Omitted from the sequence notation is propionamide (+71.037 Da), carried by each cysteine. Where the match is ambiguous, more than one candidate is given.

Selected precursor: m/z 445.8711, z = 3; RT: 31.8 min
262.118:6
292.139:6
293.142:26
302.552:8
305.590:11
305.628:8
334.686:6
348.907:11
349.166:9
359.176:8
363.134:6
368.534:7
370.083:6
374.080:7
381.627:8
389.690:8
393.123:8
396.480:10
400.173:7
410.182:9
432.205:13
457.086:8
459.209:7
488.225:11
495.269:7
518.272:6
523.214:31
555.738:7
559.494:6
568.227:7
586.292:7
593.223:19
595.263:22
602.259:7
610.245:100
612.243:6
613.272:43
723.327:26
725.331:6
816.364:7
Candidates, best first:
1) PGHTGYLSCCR: secure
PTMs: only the fixed ones
Formula: C55H86N18O17S2
Precursor error: +4.1 ppm
Intensity explained: 53%
Cleavages seen: 5 of 10
Precursor neutral mass: 1334.591 Da
Order not fixed by the main ion series: P1-H3, T4-Y6, C10-R11
Fragment annotation:
262.118:6 ?
292.139:6 b3
293.142:26 ?
302.552:8 ?
305.590:11 ?
305.628:8 y4++
334.686:6 ?
348.907:11 ?
349.166:9 y2
359.176:8 ?
363.134:6 ?
368.534:7 ?
370.083:6 ?
374.080:7 ?
381.627:8 ?
389.690:8 ?
393.123:8 ?
396.480:10 ?
400.173:7 ?
410.182:9 ?
432.205:13 b5-H2O
457.086:8 ?
459.209:7 ?
488.225:11 ?
495.269:7 ?
518.272:6 ?
523.214:31 y3
555.738:7 ?
559.494:6 ?
568.227:7 ?
586.292:7 ?
593.223:19 y4-NH3
595.263:22 b6-H2O
602.259:7 ?
610.245:100 y4
612.243:6 ?
613.272:43 b6
723.327:26 y5
725.331:6 ?
816.364:7 ?

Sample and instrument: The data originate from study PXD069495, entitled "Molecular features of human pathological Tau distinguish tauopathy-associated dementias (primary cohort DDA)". The analysed material came from Homo sapiens. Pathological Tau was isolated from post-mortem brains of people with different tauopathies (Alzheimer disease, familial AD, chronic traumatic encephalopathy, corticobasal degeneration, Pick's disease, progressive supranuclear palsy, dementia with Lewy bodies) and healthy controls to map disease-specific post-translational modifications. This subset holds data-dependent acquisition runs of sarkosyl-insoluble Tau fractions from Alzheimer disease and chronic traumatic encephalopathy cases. The sample: material: cerebral cortex; clinical group: Alzheimer disease; extract: sarkosyl-insoluble fraction. The peptides result from digestion with trypsin. The spectra were recorded on timsTOF Pro.